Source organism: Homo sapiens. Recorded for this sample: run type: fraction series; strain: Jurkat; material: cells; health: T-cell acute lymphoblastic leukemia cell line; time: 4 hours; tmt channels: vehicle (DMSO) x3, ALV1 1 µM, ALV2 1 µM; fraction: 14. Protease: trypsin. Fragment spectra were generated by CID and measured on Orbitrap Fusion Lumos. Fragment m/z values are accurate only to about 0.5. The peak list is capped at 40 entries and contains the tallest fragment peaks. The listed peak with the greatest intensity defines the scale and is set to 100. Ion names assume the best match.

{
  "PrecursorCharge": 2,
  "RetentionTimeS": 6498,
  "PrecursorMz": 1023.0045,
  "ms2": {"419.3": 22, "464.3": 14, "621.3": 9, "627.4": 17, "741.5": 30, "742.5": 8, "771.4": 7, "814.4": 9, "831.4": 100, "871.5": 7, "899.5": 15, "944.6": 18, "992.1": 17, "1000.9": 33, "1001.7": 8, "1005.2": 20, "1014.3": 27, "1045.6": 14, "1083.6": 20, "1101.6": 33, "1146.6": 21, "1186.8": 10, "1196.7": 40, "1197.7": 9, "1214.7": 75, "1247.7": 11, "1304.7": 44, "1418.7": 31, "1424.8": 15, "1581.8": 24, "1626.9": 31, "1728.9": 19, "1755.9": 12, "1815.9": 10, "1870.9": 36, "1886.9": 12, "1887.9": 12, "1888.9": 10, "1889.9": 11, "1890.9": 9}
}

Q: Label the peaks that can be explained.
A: y3 (419.3) | b2 (464.3) | y5 (621.3) | b3 (627.4) | b4 (741.5) | b4 isotope (742.5) | y7-NH3 (814.4) | y7 (831.4) | a6 (871.5) | b6 (899.5) | y8 (944.6) | precursor-H2O^2 (1014.3) | y9 (1045.6) | b8-H2O (1083.6) | b8 (1101.6) | y10 (1146.6) | b9-H2O (1196.7) | b9 (1214.7) | y11 (1247.7) | y12 (1304.7) | y13 (1418.7) | b11 (1424.8) | y14 (1581.8) | b13 (1626.9) | y15 (1728.9) | b14 (1755.9) | b15 (1870.9)

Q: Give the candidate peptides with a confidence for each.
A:
1) [+229.1629]-SFYNGTTTLPISDEDR - 0.99